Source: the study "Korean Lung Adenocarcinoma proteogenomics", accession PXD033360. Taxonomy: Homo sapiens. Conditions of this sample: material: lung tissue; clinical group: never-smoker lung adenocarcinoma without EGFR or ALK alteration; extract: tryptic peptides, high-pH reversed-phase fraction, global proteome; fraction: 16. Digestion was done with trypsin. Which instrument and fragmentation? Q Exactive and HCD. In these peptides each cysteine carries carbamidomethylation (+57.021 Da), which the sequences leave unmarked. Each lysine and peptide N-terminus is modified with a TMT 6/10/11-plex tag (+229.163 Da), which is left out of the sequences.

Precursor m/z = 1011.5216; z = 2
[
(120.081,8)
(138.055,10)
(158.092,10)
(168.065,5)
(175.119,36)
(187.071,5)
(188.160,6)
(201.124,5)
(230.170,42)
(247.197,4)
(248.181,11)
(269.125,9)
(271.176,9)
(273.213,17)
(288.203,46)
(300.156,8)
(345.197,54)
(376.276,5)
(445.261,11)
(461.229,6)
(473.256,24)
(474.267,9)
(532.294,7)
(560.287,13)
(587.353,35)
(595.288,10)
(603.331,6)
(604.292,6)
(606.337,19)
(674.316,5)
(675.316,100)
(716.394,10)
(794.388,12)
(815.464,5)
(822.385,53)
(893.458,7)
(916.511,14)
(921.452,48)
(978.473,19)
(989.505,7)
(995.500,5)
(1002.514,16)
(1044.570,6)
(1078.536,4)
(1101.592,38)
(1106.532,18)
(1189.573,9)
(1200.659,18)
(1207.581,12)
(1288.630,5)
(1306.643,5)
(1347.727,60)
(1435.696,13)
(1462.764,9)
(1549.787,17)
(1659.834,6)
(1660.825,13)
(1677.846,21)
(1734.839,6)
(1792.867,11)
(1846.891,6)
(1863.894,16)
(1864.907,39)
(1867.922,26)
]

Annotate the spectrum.
y1 +R: 175.12
y2 +L: 288.20
y4 +GE: 474.27
y5 +L: 587.35
y6 +E: 716.39
y7 +V: 815.46
y8 +T: 916.51
y9 +Q: 1044.57
y10 +G: 1101.59
y11 +V: 1200.66
y12 +F: 1347.73
y13 +D: 1462.76
y14 +S: 1549.79
y15 +Q: 1677.85
b1 +D: 345.20
b2 +Q: 473.26
b3 +S: 560.29
b4 +D: 675.32
b5 +F: 822.39
b6 +V: 921.45
b7 +G: 978.47
b8 +Q: 1106.53
b9 +T: 1207.58
b10 +V: 1306.64
b11 +E: 1435.70
b14 +LGE: 1734.84
y1-NH3: 158.09
y2-NH3: 271.18
y15-H2O: 1659.83
y15-NH3: 1660.83
b9-H2O: 1189.57
b10-H2O: 1288.63
a2: 445.26
a3: 532.29
a5: 794.39
a6: 893.46
a8: 1078.54
precursor-H2O++: 1002.51
GE internal: 187.07
TV internal: 201.12
ELG internal: 300.16
immonium F: 120.08
cleaved tag: 230.17

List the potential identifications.
DQSDFVGQTVELGELR
Posterior probability: 99%

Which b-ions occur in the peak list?
b1, b2, b3, b4, b5, b6, b7, b8, b9, b10, b11 and b14.

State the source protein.
Cyclin-G-associated kinase (GAK, O14976), residues 24 to 39.

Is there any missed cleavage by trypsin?
No, none.